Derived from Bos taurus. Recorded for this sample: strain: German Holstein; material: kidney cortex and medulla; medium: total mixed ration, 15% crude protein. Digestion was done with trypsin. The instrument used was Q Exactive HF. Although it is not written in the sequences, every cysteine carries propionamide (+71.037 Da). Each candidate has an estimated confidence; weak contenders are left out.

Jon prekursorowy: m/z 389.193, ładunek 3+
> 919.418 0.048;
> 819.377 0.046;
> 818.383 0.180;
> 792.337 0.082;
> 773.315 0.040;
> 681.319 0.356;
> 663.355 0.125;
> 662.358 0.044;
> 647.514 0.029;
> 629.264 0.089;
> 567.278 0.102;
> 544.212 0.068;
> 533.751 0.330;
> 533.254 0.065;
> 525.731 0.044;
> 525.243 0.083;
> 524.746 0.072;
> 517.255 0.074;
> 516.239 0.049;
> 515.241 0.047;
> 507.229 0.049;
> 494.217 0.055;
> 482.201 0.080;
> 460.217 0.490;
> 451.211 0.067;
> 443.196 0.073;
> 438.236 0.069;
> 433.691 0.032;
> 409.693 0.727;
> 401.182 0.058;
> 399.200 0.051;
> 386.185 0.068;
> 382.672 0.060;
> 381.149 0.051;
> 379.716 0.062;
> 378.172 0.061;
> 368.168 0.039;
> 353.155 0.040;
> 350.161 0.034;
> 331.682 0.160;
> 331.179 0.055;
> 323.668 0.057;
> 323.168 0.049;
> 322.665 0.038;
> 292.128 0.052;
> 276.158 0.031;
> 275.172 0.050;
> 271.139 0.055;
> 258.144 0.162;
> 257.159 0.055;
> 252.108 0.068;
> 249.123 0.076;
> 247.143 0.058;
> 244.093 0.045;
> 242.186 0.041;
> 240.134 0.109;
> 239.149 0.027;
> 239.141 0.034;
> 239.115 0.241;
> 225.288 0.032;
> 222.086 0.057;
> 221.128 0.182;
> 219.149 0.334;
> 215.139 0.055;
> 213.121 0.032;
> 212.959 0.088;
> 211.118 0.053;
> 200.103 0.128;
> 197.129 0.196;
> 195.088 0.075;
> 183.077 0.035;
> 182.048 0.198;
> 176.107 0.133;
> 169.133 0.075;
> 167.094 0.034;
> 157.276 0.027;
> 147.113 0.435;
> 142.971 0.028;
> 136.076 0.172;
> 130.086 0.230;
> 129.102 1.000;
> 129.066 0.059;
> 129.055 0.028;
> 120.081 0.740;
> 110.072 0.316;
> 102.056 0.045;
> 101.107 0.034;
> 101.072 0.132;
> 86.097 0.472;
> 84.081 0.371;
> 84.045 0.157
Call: VFTHNEYQK
ID confidence: confident, 99%
Elemental formula: C53H76N14O16 | Backbone bonds with an ion: 8 of 8 | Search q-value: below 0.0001 | Source protein: 5-formyltetrahydrofolate cyclo-ligase (MTHFS, Q1RMT3) | Residues: 41-49 | Organism: Bos taurus | Residues the ladder does not order: none
Peaks accounted for:
| m/z | ion |
|---|---|
| 84.045 | imm. E-18 |
| 84.081 | imm. K-17 |
| 101.072 | imm. Q |
| 101.107 | imm. K |
| 102.056 | imm. E |
| 110.072 | imm. H |
| 120.081 | imm. F |
| 129.102 | y1-18 |
| 130.086 | y1-17 |
| 136.076 | imm. Y |
| 147.113 | y1 |
| 211.118 | TH-28 internal |
| 219.149 | a2 |
| 221.128 | FT-28 internal |
| 239.115 | TH internal |
| 244.093 | NE internal |
| 247.143 | b2 |
| 249.123 | FT internal |
| 252.108 | HN internal |
| 257.159 | y2-18 |
| 258.144 | y2-17 |
| 275.172 | y2 |
| 292.128 | YQ internal |
| 353.155 | THN internal |
| 381.149 | HNE internal |
| 386.185 | FTH internal |
| 401.182 | y6-17(2+) |
| 409.693 | y6(2+) |
| 438.236 | y3 |
| 451.211 | y7-18(2+) |
| 460.217 | y7(2+) |
| 482.201 | THNE internal |
| 524.746 | y8-18(2+) |
| 525.243 | y8-17(2+) |
| 533.751 | y8(2+) |
| 544.212 | HNEY internal |
| 567.278 | y4 |
| 681.319 | y5 |
| 818.383 | y6 |